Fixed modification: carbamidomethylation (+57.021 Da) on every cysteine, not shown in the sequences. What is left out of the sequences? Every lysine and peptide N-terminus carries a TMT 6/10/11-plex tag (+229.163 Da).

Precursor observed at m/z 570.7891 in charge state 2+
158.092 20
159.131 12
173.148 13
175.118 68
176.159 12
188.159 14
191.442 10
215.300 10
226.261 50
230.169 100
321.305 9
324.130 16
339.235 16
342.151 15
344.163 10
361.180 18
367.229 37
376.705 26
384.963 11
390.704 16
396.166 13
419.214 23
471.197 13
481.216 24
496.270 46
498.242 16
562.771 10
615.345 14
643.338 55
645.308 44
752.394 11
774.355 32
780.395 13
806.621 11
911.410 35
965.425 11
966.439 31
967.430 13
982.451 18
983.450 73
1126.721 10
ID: HEFHGER (99%)
Modifications: only the fixed ones | Matched intensity: 57% | Backbone bonds with an ion: 6 of 6 | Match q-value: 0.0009 | Source protein: Septin-10 (SEPTIN10, Q9P0V9) | Precursor neutral mass: 1139.564 Da
Ions assigned: 230.169 (intact tag), 175.118 (y1), 643.338 (b3), 496.270 (b2), 645.308 (y5), 367.229 (b1), 774.355 (y6), 481.216 (y4-17), 419.214 (b5(2+)), 158.092 (y1-17), 361.180 (y3), 390.704 (b4(2+)), 339.235 (a1), 324.130 (internal HGE), 498.242 (y4), 615.345 (a3), 780.395 (b4), 471.197 (internal EFHG)

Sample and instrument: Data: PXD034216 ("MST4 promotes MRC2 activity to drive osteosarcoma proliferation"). Material from Homo sapiens was analysed. Cell pellets lysed in SDT buffer, FASP trypsin digestion, TMT 6-plex labelling, high-pH reverse-phase fractionation, nanoLC C18 separation, Orbitrap data-dependent top10 HCD acquisition in positive mode. Recorded for this sample: strain: SaOS-2; material: osteosarcoma cells; tmt mix: MST4 overexpression and empty vector control, three replicates each. Digestion was done with trypsin. Precursors were fragmented using HCD; instrument: Orbitrap Fusion.